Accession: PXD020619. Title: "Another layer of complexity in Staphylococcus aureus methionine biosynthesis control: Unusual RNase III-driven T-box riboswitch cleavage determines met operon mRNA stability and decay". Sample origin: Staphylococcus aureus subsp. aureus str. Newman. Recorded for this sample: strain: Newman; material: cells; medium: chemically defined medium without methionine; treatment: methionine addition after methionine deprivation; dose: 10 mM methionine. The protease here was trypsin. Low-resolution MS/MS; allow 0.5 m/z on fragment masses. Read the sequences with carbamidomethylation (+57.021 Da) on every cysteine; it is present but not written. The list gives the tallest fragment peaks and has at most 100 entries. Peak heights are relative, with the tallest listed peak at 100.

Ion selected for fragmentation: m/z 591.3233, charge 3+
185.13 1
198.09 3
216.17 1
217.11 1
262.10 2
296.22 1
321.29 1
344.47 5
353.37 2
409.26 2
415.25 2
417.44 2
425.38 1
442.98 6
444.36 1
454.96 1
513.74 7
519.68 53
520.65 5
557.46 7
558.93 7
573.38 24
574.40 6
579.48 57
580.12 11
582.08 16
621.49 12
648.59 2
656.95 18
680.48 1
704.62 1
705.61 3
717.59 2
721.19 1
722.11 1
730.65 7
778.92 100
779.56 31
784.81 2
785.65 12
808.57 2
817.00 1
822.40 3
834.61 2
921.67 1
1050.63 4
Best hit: QSPFAQR(+10)IEQQQK(+8)R(+10)
Reliability: 99%
Alternatives: -
Mods: a heavy SILAC label on R7, a heavy SILAC label on K13 and a heavy SILAC label on R14
Elemental formula: C56[13C]18H122N16[15N]10O23
Calculated mass: 1770.9484 Da
Precursor mass error: -0.2 ppm
Share of listed intensity explained: 52%
From protein: 5-methyltetrahydropteroyltriglutamate--homocysteine methyltransferase (metE, A6QE38)
Neutral mass: 1770.948 Da
Fragment annotation:
705.61 → y_5
353.37 → y_5(2+)
557.46 → y_8(2+)
621.49 → y_9(2+)
656.95 → y_10(2+)
730.65 → y_11(2+)
778.92 → y_12(2+)
519.68 → y_12(3+)
822.40 → y_13(2+)
198.09 → b_2-H2O
1050.63 → b_9-NH3
717.59 → b_12-H2O(2+)
785.65 → b_13-H2O(2+)